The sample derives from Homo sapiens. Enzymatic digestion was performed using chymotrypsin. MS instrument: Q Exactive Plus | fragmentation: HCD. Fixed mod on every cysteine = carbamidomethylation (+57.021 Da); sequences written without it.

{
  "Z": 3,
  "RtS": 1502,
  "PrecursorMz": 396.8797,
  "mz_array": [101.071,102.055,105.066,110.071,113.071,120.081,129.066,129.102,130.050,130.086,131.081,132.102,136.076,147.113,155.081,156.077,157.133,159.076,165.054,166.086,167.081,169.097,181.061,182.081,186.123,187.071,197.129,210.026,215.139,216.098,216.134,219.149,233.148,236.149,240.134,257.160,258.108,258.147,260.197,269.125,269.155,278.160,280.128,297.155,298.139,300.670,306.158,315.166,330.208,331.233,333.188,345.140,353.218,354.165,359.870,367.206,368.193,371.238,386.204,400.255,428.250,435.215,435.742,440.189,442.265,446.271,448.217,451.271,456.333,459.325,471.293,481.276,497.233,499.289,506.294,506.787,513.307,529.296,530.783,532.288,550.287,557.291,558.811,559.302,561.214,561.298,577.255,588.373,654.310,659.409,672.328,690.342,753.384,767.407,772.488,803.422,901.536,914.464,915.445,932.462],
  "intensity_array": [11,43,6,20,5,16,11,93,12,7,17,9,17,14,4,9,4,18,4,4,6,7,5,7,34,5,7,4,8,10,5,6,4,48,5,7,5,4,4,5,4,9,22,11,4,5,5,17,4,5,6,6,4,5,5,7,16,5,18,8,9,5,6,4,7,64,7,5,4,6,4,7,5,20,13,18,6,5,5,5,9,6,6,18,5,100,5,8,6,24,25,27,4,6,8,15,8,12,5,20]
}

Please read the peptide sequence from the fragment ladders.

Given a precursor m/z of 396.8797 and a charge of 3+, the neutral mass equals 1187.617 Da.

y ions read from the C-terminal end; the starting point is water plus a proton (19.018):
y1 132.102: +113.084 = L/I
y2 233.148: +101.046 = T
y4 446.271: +213.123 = a gap that fits G + R, or N + V (order open)
y5 561.298: +115.027 = D
y6 690.342: +129.044 = E
y7 803.422: +113.080 = L/I
y8 932.462: +129.040 = possibly E
From the end of the y ladder to the whole peptide (MH+): 256.16 = a gap that fits K + Q (order open)

b ions read from the N-terminal end; the starting point is a proton (1.007):
b? 129.066: +128.059 = a gap that fits Q, or A + G (order open)
b? 257.160: +128.094 = K
b? 386.204: +129.044 = possibly E
b? 499.289: +113.085 = L/I

That gives [128.059]K[129.044]LED[213.123]TL; these steps do not settle the rest. Each L may be isoleucine.

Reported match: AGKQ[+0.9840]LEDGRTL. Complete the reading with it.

- AG: calculated 128.059, observed 128.059
- Q[+0.9840]: calculated 129.043, observed 129.044
- GR: calculated 213.123, observed 213.123
Whole peptide: calculated 1187.615 Da, measured 1187.617.

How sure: 0.99
Fragment matches: 101.071 a2, 102.055 imm. E, 120.081 b3-H2O^2, 129.066 b2, 132.102 y1, 186.123 y3-H2O^2, 215.139 y2-H2O, 233.148 y2, 240.134 b3-NH3, 257.160 b3, 306.158 b6-NH3^2, 315.166 GKQ[+0.9840] internal, 368.193 b4-H2O, 371.238 y3-H2O, 386.204 b4, 428.250 GKQ[+0.9840]L internal, 446.271 y4, 471.293 a5, 481.276 b5-H2O, 499.289 b5, 530.783 y9^2, 550.287 y10-H2O^2, 559.302 y10^2, 561.298 y5, 672.328 y6-H2O, 690.342 y6, 803.422 y7, 914.464 y8-H2O, 915.445 y8-NH3, 932.462 y8